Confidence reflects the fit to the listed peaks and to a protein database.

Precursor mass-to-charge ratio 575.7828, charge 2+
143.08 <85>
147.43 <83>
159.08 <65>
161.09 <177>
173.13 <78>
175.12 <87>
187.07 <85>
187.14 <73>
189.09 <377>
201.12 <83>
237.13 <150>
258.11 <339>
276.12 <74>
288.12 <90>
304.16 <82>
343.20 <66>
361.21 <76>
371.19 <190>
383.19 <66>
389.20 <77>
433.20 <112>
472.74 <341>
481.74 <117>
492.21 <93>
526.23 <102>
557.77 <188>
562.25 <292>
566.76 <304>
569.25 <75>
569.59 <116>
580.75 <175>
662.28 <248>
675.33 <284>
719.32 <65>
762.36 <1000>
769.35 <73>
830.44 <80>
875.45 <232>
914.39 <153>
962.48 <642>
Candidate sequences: {"STSLSIEEER": "99%"}
Modifications: none
Elemental formula: C46H79N13O21
Precursor error: -0.3 ppm
Cleavages seen: 8 of 9
Observed mass: 1149.551 Da
Residues the ladder does not order: S1-T2
Interpreted peaks:
y1: 175.12
y2: 304.16
y3: 433.20
y4: 562.25
y5: 675.33
y6: 762.36
y7: 875.45
y8: 962.48
y8^2+: 481.74
b2: 189.09
b3: 276.12
b4: 389.20
y8-18^2+: 472.74
b3-18: 258.11
b4-18: 371.19
a2: 161.09
a4: 361.21
SL-28 internal: 173.13
SL internal: 201.12

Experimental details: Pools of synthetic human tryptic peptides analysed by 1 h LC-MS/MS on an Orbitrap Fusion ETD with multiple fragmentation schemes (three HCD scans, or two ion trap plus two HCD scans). Recorded for this sample: run type: standard. Precursors were fragmented using HCD. No biological sample was used; the peptides were synthesised.